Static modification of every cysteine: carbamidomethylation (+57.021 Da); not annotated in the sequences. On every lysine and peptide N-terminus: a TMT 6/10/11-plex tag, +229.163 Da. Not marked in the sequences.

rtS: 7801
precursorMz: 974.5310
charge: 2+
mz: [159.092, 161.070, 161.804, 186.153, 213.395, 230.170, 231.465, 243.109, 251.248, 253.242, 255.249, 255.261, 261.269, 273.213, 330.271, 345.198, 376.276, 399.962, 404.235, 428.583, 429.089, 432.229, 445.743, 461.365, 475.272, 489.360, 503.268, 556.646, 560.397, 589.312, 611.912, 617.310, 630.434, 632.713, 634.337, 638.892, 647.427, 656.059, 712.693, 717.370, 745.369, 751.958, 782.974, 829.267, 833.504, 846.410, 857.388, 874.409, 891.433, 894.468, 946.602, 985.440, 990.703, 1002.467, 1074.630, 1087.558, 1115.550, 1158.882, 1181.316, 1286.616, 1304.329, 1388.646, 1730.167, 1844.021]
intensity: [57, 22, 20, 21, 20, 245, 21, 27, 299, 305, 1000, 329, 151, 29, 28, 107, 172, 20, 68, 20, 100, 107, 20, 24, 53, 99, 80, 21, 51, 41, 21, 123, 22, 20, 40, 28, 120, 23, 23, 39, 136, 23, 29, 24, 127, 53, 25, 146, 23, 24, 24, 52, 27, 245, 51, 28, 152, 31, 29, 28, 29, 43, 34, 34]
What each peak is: Imm-W (159.092) | cleaved tag (230.170) | b1 (345.198) | y1 (376.276) | a2 (404.235) | b2 (432.229) | a3 (475.272) | y2 (489.360) | b3 (503.268) | y3 (560.397) | a4 (589.312) | b4 (617.310) | y4 (647.427) | a5 (717.370) | b5 (745.369) | y5 (833.504) | a6 (846.410) | b6-NH3 (857.388) | b6 (874.409) | y6 (946.602) | b7-NH3 (985.440) | b7 (1002.467) | a8 (1087.558) | b8 (1115.550)
Match: DSANQEQLWSALK, probability 99%
Modified residues: only the fixed ones
Precursor mass error: +0.4 ppm
Intensity explained: 43%
Bonds covered: 12 of 12
Measured neutral mass: 1947.047 Da
Residues the ladder does not order: none

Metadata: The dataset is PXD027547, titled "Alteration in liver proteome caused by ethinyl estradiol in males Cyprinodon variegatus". Species sampled: Cyprinodon variegatus. Sample conditions: run type: fraction series; material: liver; sex: male; TMT mix: 5 ethinyl estradiol 100 ng/L pools and 5 solvent control (DMSO) pools; time: 7 days exposure. The proteins were cleaved with trypsin. The peptides were measured on LTQ Orbitrap Elite.